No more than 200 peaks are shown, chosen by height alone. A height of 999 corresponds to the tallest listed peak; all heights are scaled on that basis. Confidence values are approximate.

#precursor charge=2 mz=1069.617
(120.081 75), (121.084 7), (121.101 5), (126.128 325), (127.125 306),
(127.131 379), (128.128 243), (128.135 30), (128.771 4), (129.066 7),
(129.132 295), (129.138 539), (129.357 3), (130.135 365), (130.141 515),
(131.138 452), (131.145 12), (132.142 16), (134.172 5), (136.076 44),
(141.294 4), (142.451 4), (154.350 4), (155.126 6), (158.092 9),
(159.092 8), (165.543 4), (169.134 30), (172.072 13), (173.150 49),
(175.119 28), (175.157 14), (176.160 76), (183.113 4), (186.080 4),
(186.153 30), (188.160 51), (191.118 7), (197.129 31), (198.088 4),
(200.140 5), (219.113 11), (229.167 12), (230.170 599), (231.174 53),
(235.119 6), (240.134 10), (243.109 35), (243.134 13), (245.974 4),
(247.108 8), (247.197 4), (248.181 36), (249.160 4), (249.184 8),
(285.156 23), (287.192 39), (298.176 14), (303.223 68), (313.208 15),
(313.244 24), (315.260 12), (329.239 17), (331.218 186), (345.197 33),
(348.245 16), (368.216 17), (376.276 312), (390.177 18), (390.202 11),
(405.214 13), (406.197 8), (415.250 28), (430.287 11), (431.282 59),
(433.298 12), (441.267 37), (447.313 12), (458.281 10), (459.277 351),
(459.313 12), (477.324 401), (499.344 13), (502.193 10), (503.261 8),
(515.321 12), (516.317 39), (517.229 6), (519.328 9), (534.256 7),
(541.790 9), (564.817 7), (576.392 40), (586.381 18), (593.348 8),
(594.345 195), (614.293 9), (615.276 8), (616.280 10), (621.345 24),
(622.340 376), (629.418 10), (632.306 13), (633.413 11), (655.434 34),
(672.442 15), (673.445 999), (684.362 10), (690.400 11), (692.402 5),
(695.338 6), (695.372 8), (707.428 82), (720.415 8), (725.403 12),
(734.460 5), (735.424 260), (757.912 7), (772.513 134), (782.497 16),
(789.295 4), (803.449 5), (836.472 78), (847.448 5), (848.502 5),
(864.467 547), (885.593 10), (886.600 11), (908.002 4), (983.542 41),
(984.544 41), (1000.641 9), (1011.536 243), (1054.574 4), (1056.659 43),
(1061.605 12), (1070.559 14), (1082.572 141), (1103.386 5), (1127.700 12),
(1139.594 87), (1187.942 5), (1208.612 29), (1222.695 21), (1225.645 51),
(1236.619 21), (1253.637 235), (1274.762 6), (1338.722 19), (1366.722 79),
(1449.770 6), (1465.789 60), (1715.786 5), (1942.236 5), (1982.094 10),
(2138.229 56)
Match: [+229.1629]-TQYLEFAGNIVPVTK[+229.1629]
Assignment confidence: confident, 99%
Could also be: n/a
Mods: a TMT 6/10/11-plex tag on the N-terminus and a TMT 6/10/11-plex tag on K15; Elemental formula: C94[13C]8H162N20[15N]2O27; Theoretical neutral mass: 2137.2189 Da; Precursor neutral mass: 2137.219 Da; Residues the ladder does not order: none
Annotated peaks: 673.445 y4+ | 230.170 cleaved tag | 864.467 b5+ | 129.138 reporter ion | 130.141 reporter ion | 131.138 reporter ion | 477.324 y2+ | 127.131 reporter ion | 622.340 b3+ | 130.135 reporter ion | 459.277 b2+ | 126.128 reporter ion | 376.276 y1+ | 127.125 reporter ion | 129.132 reporter ion | 735.424 b4+ | 128.128 reporter ion | 1011.536 b6+ | 1253.637 b9+ | 594.345 a3+ | 331.218 b1+ | 1082.572 b7+ | 772.513 y5+ | 1139.594 b8+ | 707.428 a4+ | 1366.722 b10+ | 836.472 a5+ | 120.081 Imm-F | 303.223 a1+ | 1465.789 b11+ | 431.282 a2+ | 2138.229 precursor+ | 231.174 cleaved tag isotope | 1225.645 a9+ | 136.076 Imm-Y | 1056.659 y8+ | 984.544 a6+ isotope | 983.542 a6+ | 576.392 y3+ | 441.267 b2-H2O+ | 243.109 internal AGN | 655.434 y4-H2O+ | 197.129 internal VP | 128.135 reporter ion | 169.134 internal VP-CO | 285.156 internal GNI | 1236.619 b9-NH3+ | 1338.722 a10+ | 390.177 internal FAGN | 132.142 reporter ion isotope | 298.176 internal PVT | 243.134 internal LE | 405.214 internal QYL | 172.072 internal GN | 131.145 reporter ion | 459.313 y2-H2O+ | 1127.700 y9+ | 219.113 internal FA | 886.600 y6+ isotope | 390.202 internal LEF | 885.593 y6+ | 406.197 internal YLE | 121.084 Imm-F isotope | 129.066 internal AG | 191.118 internal FA-CO | 534.256 internal QYLE | 1274.762 y10+ | 847.448 b5-NH3+ | 1054.574 a7+

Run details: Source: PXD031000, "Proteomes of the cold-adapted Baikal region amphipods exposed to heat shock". Conditions of this sample: organism: Eulimnogammarus cyaneus; material: whole body; mixed conditions: heat shock (24.6 °C, 24 h), control 6 °C before and after exposition, pooled reference. Proteins were subjected to digestion with trypsin. Tandem mass spectra were obtained on Q Exactive. Charge deconvolution was applied to those fragments whose charge was readable.